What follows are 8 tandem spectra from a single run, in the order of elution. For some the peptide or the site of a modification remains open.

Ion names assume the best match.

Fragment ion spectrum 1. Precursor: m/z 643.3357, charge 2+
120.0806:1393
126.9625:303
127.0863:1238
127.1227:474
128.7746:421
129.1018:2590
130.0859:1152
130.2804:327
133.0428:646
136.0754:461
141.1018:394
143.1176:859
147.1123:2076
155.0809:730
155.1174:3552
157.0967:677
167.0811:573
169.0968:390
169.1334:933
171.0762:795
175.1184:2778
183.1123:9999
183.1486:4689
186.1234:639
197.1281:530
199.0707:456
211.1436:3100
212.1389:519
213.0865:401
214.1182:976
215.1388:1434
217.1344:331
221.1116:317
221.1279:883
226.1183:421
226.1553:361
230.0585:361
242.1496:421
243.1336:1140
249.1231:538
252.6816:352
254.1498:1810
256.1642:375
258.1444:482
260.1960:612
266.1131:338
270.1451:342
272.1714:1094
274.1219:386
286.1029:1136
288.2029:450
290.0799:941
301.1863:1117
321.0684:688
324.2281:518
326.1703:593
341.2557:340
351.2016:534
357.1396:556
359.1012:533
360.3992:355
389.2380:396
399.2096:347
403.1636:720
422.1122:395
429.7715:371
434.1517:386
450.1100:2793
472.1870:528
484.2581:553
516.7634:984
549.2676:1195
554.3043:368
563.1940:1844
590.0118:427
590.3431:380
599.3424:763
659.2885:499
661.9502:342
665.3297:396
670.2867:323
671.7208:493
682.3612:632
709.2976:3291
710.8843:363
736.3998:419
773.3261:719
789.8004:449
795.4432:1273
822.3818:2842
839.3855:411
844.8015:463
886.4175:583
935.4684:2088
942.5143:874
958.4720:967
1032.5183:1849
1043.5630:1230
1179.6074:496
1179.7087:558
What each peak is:
- b2, 183.1123
- a2, 155.1174
- y5, 709.2976
- y6, 822.3818
- int. C(cam)C(cam)E, 450.1100
- y1-H2O, 129.1018
- y7, 935.4684
- y1, 147.1123
- y8, 1032.5183
- int. IC(cam)C(cam)E, 563.1940
- b3, 254.1498
- y4, 549.2676
- y1-NH3, 130.0859
- y8²⁺, 516.7634
- int. C(cam)EI, 403.1636
- int. PLIC(cam)C(cam)E, 773.3261
- Imm-C(cam), 133.0428
- y2, 260.1960
- int. PLIC(cam), 484.2581
- b4, 351.2016
- int. PLI, 324.2281
- int. GAP, 226.1183
- y3, 389.2380
- int. IC(cam)C(cam), 434.1517
- a3, 226.1553
Best hit: (+26)-VGAPLIC(cam)C(cam)EIK
Confidence in the match: 0.85
Also possible: something else [0.15]
Bonds covered: 9 of 10
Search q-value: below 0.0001
Observed mass: 1284.657 Da

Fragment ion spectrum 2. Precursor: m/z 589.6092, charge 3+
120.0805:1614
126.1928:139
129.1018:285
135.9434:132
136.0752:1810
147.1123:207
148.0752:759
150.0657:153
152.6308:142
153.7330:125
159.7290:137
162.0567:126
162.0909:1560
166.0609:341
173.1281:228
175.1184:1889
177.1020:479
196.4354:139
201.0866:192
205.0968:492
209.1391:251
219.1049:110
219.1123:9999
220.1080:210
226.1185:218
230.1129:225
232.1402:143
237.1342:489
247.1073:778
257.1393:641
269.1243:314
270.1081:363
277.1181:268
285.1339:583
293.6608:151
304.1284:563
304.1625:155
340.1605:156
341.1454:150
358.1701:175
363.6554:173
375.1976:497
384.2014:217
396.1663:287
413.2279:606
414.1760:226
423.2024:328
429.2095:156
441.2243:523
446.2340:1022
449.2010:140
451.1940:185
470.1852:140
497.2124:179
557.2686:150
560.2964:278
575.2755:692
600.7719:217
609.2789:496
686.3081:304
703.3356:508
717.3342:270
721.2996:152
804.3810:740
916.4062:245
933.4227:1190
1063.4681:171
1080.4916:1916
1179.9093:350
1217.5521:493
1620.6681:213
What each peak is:
- a2, 219.1123
- y9, 1080.4916
- y1, 175.1184
- Imm-Y, 136.0752
- Imm-F, 120.0805
- y8, 933.4227
- y4, 446.2340
- b2, 247.1073
- y7, 804.3810
- y5, 575.2755
- int. HF-CO, 257.1393
- int. HF, 285.1339
- b3, 304.1284
- int. GFVH, 441.2243
- y6, 703.3356
- y3, 375.1976
- y10²⁺, 609.2789
- y10, 1217.5521
- int. GF, 205.0968
- int. VH, 237.1342
- int. GF-CO, 177.1020
- a4, 423.2024
- y6-NH3, 686.3081
- int. HFE-H2O, 396.1663
- int. FE, 277.1181
- int. VH-CO, 209.1391
- y8-NH3, 916.4062
- int. HFE, 414.1760
- int. TQ, 230.1129
- y10-NH3²⁺, 600.7719
- int. FVH, 384.2014
- int. EA, 201.0866
- b4, 451.1940
- y3-NH3, 358.1701
- y9-NH3, 1063.4681
- y4-NH3, 429.2095
- y2, 304.1625
- y5-H2O, 557.2686
Best hit: (+26)-GYGFVHFETQEAAER
Confidence in the match: 0.90
Also possible: none in contention
Bonds covered: 13 of 14
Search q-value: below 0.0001
Observed mass: 1765.806 Da

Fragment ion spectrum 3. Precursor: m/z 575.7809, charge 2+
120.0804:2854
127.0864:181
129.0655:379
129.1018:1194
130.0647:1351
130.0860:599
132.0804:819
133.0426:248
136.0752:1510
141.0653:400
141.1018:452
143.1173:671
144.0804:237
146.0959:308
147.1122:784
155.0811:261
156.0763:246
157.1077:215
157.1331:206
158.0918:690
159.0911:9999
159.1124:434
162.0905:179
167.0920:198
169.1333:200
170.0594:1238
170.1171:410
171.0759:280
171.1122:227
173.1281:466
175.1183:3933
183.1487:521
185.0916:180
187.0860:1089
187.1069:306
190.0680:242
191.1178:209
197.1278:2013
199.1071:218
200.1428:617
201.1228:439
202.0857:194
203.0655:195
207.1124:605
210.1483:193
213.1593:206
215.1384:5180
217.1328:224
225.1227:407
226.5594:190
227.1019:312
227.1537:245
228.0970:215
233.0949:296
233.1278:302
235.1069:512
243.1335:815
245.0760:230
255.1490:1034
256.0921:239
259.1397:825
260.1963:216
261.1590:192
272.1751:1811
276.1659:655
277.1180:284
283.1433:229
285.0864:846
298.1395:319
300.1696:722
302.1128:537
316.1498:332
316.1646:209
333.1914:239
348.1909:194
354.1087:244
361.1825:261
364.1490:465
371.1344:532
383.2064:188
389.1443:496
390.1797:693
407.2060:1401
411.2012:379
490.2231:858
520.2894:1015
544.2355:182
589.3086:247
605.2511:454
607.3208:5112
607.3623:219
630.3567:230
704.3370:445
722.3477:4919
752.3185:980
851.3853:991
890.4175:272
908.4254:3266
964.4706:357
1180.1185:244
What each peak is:
- Imm-W, 159.0911
- a2, 215.1384
- y5, 607.3208
- y6, 722.3477
- y1, 175.1183
- y7, 908.4254
- int. LW-CO, 272.1751
- y3, 407.2060
- y4, 520.2894
- y2-NH3, 259.1397
- b2, 243.1335
- int. LW, 300.1696
- y3-NH3, 390.1797
- y1-NH3, 158.0918
- y2, 276.1659
- int. WD, 302.1128
- int. WDS-H2O, 371.1344
- int. WDS, 389.1443
- int. SI-CO, 173.1281
- y6-H2O, 704.3370
- int. SI, 201.1228
- b2-H2O, 225.1227
- b3-H2O, 411.2012
- int. DSI, 316.1498
- int. DSI-H2O, 298.1395
- int. MT, 233.0949
- y7-H2O, 890.4175
- y5-H2O, 589.3086
- y1-H2O, 157.1077
- int. DS, 203.0655
- b4, 544.2355
Best hit: ELWDSIMTR
Confidence in the match: 0.90
Also possible: none in contention
Elemental formula: C50H79N13O16S
Bonds covered: 7 of 8
Observed mass: 1149.547 Da

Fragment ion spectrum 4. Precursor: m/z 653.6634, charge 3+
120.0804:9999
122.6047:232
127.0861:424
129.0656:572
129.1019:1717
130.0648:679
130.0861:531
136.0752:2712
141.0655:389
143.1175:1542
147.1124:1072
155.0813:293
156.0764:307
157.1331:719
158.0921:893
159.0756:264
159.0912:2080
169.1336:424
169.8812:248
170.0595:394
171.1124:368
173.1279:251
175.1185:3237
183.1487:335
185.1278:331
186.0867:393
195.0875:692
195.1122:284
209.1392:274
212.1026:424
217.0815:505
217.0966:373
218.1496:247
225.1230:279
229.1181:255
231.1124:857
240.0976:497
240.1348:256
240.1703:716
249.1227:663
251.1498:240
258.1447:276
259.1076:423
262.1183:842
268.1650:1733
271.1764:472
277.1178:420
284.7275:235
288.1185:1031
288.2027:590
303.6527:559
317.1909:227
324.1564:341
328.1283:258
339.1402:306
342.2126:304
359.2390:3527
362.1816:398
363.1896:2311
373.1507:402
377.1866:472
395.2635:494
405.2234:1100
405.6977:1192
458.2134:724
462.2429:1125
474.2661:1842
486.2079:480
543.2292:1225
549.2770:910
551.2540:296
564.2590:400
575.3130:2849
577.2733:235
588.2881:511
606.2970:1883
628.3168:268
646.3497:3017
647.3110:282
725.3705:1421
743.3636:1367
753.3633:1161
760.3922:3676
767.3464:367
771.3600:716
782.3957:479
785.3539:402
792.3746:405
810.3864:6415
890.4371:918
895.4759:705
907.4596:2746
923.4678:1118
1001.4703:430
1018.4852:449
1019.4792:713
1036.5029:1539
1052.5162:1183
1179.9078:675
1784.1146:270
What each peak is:
- Imm-F, 120.0804
- b8, 810.3864
- y7, 760.3922
- y3, 359.2390
- y1, 175.1185
- y6, 646.3497
- y5, 575.3130
- y8, 907.4596
- b6, 606.2970
- y4, 474.2661
- b2, 268.1650
- int. GI-CO, 143.1175
- y9, 1036.5029
- a7, 725.3705
- b14²⁺, 743.3636
- b8²⁺, 405.6977
- b10, 1052.5162
- b7, 753.3633
- b4, 462.2429
- b9, 923.4678
- b3, 405.2234
- int. ATD, 288.1185
- y8-NH3, 890.4371
- b5, 549.2770
- y1-NH3, 158.0921
- int. FN, 262.1183
- int. AL-CO, 157.1331
- a2, 240.1703
- y9-NH3, 1019.4792
- a9, 895.4759
- int. HG, 195.0875
- int. EF-CO, 249.1227
- y2, 288.2027
- b6²⁺, 303.6527
- b6-H2O, 588.2881
- int. TD, 217.0815
- a8, 782.3957
- y2-NH3, 271.1764
- b7²⁺, 377.1866
- y9-H2O, 1018.4852
- int. EF-H2O, 259.1076
- int. EF, 277.1178
- b8-H2O, 792.3746
- int. NA, 186.0867
- int. GI, 171.1124
- int. AL, 185.1278
- int. HGSG, 339.1402
- y3-NH3, 342.2126
Best hit: (+26)-IQHGSGFGIEFNATDALR
Confidence in the match: 0.90
Also possible: none in contention
Bonds covered: 16 of 17
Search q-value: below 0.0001
Observed mass: 1957.968 Da

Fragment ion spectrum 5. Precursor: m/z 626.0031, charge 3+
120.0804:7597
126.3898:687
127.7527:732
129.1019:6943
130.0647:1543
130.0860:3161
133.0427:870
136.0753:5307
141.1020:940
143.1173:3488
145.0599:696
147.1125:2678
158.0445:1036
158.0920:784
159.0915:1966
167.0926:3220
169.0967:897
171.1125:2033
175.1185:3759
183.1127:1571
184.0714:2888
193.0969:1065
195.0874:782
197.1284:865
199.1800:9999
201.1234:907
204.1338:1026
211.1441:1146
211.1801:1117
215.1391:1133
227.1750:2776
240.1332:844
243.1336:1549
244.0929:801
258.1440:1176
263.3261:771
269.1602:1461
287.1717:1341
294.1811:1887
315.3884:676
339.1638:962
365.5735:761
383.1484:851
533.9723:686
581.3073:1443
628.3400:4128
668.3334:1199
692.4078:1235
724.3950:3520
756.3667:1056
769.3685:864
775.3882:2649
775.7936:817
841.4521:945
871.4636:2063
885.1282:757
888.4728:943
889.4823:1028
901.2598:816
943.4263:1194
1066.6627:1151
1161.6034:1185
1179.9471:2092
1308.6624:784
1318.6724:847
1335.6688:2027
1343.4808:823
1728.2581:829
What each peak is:
- a2, 199.1800
- Imm-F, 120.0804
- y1-H2O, 129.1019
- y1-NH3, 130.0860
- b2, 227.1750
- y1, 147.1125
- y6, 775.3882
- y12, 1335.6688
- y2, 294.1811
- y5, 581.3073
- y12²⁺, 668.3334
- y10, 1161.6034
- int. LGS, 258.1440
- y7 M+1, 889.4823
- y7, 888.4728
- y3²⁺, 197.1284
- int. H(cam)GM, 383.1484
- int. LGS-H2O, 240.1332
Best hit: ILGSGISSSSVLH(cam)GMVFK
Confidence in the match: 0.75
Also possible: something else [0.25]
Observed mass: 1874.987 Da

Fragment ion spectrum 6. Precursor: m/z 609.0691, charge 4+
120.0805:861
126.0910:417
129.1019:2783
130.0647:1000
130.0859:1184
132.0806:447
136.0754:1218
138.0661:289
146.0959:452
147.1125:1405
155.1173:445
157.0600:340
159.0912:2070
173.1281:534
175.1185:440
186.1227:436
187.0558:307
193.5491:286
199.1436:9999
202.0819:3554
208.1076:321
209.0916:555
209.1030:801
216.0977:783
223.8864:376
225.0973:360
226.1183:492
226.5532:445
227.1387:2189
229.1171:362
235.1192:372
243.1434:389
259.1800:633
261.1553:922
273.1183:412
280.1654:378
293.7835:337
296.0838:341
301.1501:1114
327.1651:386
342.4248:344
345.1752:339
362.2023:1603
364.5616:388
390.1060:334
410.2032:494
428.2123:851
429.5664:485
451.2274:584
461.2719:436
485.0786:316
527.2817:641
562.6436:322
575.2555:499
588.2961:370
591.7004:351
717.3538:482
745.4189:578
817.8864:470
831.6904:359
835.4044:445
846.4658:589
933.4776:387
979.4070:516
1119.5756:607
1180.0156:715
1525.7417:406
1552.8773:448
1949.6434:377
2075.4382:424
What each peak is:
- a2, 199.1436
- int. SN, 202.0819
- y1-H2O, 129.1019
- b2, 227.1387
- Imm-W, 159.0912
- y3, 362.2023
- y1, 147.1125
- y1-NH3, 130.0859
- int. SNV, 301.1501
- y2, 261.1553
- b4, 428.2123
- int. AH, 209.1030
- int. TN, 216.0977
- b5, 527.2817
- y10, 1119.5756
- y8, 846.4658
- int. IAHE, 451.2274
- y7, 745.4189
- b4-H2O, 410.2032
- y4, 461.2719
- int. TGN, 273.1183
- y2-H2O, 243.1434
- int. SH, 225.0973
- y3-NH3, 345.1752
Best hit: (+26)-SLSNVIAHEISHSWTGNLVTNK
Confidence in the match: 0.35
Also possible: something else [0.65]
Observed mass: 2432.247 Da

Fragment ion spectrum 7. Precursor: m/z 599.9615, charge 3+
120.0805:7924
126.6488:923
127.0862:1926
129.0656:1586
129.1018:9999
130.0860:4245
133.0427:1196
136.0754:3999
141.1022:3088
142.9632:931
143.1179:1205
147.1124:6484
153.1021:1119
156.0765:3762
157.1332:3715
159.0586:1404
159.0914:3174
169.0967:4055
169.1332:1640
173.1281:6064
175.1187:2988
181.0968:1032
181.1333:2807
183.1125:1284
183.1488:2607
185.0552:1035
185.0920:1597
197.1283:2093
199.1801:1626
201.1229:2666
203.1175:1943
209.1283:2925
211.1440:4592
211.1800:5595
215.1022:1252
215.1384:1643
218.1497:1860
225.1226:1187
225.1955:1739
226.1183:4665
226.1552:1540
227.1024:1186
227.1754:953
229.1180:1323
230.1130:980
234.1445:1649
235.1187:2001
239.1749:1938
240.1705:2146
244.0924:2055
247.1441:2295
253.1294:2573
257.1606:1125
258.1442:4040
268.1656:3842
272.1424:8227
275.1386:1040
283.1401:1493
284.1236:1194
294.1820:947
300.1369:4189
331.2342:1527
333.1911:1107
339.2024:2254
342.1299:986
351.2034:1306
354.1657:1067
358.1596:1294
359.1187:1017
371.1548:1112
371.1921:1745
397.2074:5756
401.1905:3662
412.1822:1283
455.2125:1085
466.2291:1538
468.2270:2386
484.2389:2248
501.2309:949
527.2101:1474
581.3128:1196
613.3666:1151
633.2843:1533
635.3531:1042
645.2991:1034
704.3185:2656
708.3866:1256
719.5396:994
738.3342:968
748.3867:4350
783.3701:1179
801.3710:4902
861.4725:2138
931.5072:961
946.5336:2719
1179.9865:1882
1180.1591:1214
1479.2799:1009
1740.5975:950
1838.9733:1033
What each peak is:
- y1-H2O, 129.1018
- a2, 272.1424
- y1, 147.1124
- int. PALD, 397.2074
- y7, 801.3710
- y1-NH3, 130.0860
- b2, 300.1369
- y2-NH3, 258.1442
- y7²⁺, 401.1905
- y6, 704.3185
- b4, 468.2270
- int. PALDS, 484.2389
- y5, 633.2843
- int. PAN, 283.1401
- int. PANED, 527.2101
- a1, 159.0586
- int. PANE, 412.1822
- Imm-C(cam), 133.0427
- b5, 581.3128
- b7, 783.3701
- y2-H2O, 257.1606
- int. NED, 359.1187
- y4-H2O, 501.2309
Best hit: (+26)-C(cam)IPALDSLTPANEDQK
Confidence in the match: 0.90
Also possible: none in contention
Bonds covered: 8 of 15
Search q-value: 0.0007
Observed mass: 1796.863 Da

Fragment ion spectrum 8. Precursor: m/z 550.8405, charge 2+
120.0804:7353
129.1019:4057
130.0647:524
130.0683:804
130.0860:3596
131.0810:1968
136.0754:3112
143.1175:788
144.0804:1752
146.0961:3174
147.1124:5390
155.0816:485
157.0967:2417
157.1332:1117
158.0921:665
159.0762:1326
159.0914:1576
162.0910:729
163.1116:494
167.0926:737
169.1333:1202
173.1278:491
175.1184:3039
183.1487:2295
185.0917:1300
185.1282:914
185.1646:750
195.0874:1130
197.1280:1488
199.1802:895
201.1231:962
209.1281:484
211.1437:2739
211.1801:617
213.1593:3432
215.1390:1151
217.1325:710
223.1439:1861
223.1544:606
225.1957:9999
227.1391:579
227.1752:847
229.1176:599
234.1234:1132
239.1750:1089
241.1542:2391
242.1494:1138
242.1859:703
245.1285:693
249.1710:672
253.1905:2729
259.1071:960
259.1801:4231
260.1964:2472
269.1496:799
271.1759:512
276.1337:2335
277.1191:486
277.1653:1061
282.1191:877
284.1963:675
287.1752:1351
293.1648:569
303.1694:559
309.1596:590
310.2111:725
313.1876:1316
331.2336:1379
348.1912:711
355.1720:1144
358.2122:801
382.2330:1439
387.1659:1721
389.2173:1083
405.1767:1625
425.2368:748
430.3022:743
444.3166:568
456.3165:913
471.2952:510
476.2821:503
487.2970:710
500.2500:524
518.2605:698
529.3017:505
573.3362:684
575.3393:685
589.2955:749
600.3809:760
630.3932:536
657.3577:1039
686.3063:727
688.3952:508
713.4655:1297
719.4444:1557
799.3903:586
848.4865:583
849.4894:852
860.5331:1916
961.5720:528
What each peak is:
- a2, 225.1957
- Imm-F, 120.0804
- y1, 147.1124
- y1-H2O, 129.1019
- y1-NH3, 130.0860
- b2, 253.1905
- y2, 260.1964
- int. EFQ-H2O, 387.1659
- int. EFQ, 405.1767
- y6, 719.4444
- b3, 382.2330
- y3, 331.2336
- int. QLA, 313.1876
- int. FQL, 389.2173
- b5, 657.3577
- y2-H2O, 242.1859
- int. LEFQ, 518.2605
- y7, 848.4865
- y4, 444.3166
- y8, 961.5720
- b4, 529.3017
Best hit: (+26)-LLEFQLALK
Confidence in the match: 0.90
Also possible: none in contention
Bonds covered: 8 of 8
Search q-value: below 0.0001
Observed mass: 1099.666 Da

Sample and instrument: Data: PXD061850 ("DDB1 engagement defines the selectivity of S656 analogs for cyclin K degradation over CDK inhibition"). The sample was obtained from Homo sapiens. Experimental condition: strain: OCI-AML5; material: cells. Digestion enzyme: trypsin. Setup: Q Exactive HF, HCD.